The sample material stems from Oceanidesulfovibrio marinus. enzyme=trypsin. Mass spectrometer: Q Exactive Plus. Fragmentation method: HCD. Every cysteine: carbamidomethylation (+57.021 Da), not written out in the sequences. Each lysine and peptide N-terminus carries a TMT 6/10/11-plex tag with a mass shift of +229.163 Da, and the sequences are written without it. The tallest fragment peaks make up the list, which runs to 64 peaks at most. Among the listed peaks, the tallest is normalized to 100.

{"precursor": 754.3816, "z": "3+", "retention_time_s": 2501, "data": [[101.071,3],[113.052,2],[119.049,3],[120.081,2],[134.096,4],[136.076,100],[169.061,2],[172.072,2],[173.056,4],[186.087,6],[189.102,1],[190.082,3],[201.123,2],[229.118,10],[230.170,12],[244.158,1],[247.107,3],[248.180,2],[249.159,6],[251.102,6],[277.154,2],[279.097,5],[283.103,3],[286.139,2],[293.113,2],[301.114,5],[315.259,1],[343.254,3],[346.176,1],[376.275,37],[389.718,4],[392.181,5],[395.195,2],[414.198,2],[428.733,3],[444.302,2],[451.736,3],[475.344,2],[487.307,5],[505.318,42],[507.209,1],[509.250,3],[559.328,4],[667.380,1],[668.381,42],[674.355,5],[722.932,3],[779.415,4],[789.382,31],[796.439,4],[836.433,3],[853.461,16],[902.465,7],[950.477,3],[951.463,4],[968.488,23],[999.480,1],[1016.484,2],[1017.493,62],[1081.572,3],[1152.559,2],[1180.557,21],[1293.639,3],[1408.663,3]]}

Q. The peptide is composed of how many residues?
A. The peptide has 15 residues.

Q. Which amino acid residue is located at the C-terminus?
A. Lysine, K.

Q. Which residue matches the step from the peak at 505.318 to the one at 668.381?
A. With a residue mass of 163.063, tyrosine (Y) matches the gap of 163.063.

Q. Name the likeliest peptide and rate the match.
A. LTDDDIDYIDGQYEK - 0.99

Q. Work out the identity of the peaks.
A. 101.071 is Q immonium, 136.076 is Y immonium, 173.056 is int. DG, 186.087 is int. GQ, 201.123 is int. DI-CO, 229.118 is int. DI, 230.170 is cleaved tag, 244.158 is y2-H2O++, 249.159 is int. YI-CO, 251.102 is int. DY-CO, 277.154 is int. YI, 279.097 is int. DY, 286.139 is int. IDG, 293.113 is int. YE, 301.114 is int. DGQ, 315.259 is a1+, 343.254 is b1+, 376.275 is y1+, 389.718 is y4-H2O++, 392.181 is int. IDY, 414.198 is int. IDGQ, 444.302 is b2+, 487.307 is y2-H2O+, 505.318 is y2+, 507.209 is int. DIDY, 559.328 is b3+, 668.381 is y3+, 674.355 is b4+, 779.415 is y4-NH3+, 789.382 is b5+, 796.439 is y4+, 836.433 is y5-NH3+, 853.461 is y5+, 902.465 is b6+, 950.477 is y6-H2O+, 951.463 is y6-NH3+, 968.488 is y6+, 999.480 is b7-H2O+, 1017.493 is b7+, 1081.572 is y7+, 1152.559 is a8+, 1180.557 is b8+, 1293.639 is b9+, 1408.663 is b10+

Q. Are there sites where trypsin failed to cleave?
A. No site was missed.

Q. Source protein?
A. CsbD family protein (DQK91_05600, A0A6P1ZHT1), residues 24 to 38.

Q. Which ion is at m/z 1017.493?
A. The peak at m/z 1017.493 belongs to b7+, i.e. the first 7 residues (LTDDDID), charge 1+.